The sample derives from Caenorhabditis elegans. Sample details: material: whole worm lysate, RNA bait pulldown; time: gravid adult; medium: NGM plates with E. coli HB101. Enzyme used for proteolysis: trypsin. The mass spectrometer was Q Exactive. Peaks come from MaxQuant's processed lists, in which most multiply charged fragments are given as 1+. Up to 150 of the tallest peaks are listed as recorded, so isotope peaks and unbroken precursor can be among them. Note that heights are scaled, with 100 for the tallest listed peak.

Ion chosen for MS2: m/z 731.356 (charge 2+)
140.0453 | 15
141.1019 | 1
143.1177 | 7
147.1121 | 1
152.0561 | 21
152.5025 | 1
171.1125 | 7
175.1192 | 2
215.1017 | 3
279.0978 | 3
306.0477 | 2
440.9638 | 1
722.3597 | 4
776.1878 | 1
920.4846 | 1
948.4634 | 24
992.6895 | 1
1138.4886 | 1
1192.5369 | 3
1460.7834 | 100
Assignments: y1 (175.12); y6 (722.36); y8 (948.46); y10 (1192.54); b2 (171.11); a2 (143.12)
Peptide call: AVVDEPEPTMFAR (confidence 0.90)
Modified residues: none | Formula: C64H100N16O21S | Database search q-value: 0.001 | From protein: THO complex subunit 2 (CELE_T21B10.3, Q22624) | Organism: Caenorhabditis elegans